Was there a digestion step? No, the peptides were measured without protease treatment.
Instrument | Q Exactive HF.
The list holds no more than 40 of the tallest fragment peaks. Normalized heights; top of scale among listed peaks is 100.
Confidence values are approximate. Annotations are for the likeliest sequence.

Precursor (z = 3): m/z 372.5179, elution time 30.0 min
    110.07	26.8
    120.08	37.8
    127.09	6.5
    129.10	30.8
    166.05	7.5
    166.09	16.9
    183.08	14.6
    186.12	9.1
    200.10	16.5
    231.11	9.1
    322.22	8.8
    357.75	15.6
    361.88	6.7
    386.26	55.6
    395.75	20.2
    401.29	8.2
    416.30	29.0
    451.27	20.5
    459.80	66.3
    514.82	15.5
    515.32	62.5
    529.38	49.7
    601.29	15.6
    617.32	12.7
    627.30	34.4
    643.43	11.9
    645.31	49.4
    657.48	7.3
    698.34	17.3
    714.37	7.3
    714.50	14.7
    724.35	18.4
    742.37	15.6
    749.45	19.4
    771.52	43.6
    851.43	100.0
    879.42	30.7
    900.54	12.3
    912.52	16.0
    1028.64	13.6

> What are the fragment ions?
- 110.07: imm H
- 120.08: imm F
- 166.09: y1
- 617.32: a5
- 627.30: b5-H2O
- 645.31: b5
- 724.35: b6-H2O
- 742.37: b6
- 851.43: a7
- 879.42: b7

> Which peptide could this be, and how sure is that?
HRYSTPHAF
Confidence: 98%